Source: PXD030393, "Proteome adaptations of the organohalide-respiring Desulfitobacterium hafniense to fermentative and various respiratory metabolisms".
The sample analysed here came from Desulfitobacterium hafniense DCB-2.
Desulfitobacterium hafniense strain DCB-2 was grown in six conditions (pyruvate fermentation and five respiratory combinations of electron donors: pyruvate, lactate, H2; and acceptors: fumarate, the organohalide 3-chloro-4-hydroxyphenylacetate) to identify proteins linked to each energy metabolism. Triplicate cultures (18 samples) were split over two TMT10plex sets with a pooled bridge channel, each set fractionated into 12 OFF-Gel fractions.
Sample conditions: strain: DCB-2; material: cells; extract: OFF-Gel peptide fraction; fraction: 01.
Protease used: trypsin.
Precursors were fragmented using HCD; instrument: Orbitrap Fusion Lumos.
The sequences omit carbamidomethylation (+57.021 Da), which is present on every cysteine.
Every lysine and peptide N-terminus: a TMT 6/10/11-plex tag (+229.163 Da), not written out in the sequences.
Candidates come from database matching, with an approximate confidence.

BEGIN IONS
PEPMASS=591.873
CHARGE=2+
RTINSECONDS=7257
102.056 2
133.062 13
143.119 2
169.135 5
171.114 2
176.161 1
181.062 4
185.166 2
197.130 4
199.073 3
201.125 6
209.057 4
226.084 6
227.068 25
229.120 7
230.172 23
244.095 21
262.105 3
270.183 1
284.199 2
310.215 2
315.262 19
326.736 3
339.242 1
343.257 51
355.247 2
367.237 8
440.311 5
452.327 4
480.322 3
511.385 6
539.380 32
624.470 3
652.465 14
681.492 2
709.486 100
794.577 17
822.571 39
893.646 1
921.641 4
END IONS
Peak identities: 102.06 imm. E; 133.06 y1; 143.12 int. LG-CO; 169.14 int. PV-CO; 171.11 int. LG; 197.13 int. PV; 201.13 int. VE-CO; 229.12 int. VE; 230.17 tag ion; 244.10 y2-H2O; 262.11 y2; 270.18 int. VLG; 284.20 int. LGL; 310.22 int. PVL; 315.26 a1; 343.26 b1; 367.24 int. PVLG; 440.31 b2; 480.32 int. PVLGL; 511.39 a3; 539.38 b3; 624.47 a4; 652.47 b4; 681.49 a5; 709.49 b5; 794.58 a6; 822.57 b6; 893.65 a7; 921.64 b7
Top candidate: IPVLGLVEN (99%)
Modified residues: only the fixed ones; Elemental formula: C52[13C]4H96N11[15N]O15; Calculated mass: 1181.7223 Da; Cleavages seen: 8 of 8; Taxon: Desulfitobacterium hafniense; Observed mass: 1181.731 Da; Peptide ends: one end was not made by the enzyme; Residues the ladder does not order: none